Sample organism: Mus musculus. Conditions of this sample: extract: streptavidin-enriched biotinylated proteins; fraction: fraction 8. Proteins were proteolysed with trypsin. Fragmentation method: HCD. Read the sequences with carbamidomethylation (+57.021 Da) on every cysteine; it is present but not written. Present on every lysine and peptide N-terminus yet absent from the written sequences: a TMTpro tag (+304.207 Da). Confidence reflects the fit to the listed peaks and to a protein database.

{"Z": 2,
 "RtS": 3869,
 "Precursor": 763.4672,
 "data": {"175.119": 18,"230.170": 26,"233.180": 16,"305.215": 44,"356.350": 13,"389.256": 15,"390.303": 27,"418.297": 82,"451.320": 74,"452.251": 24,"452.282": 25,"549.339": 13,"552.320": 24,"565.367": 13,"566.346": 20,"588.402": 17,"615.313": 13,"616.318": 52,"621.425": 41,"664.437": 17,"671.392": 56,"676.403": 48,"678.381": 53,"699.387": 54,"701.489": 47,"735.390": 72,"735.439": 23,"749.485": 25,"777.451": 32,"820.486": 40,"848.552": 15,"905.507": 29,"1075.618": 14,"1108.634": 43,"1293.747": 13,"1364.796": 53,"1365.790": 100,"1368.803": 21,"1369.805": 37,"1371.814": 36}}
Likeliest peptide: IMEVQGLK (near certain, 99%)
PTMs: only the fixed ones | Elemental formula: C56[13C]14H122N12[15N]4O18S | Calculated mass: 1524.9195 Da | Precursor mass error: +0.2 ppm | Explained intensity: 36% | Bonds covered: 6 of 7 | Neutral mass: 1524.920 Da | Order not shown by the fragments: G6-L7
Assignments:
305.215,intact tag
390.303,a1
418.297,b1
451.320,y1
549.339,b2
621.425,y3
678.381,b3
749.485,y4
777.451,b4
848.552,y5
905.507,b5
1075.618,b7
1108.634,y7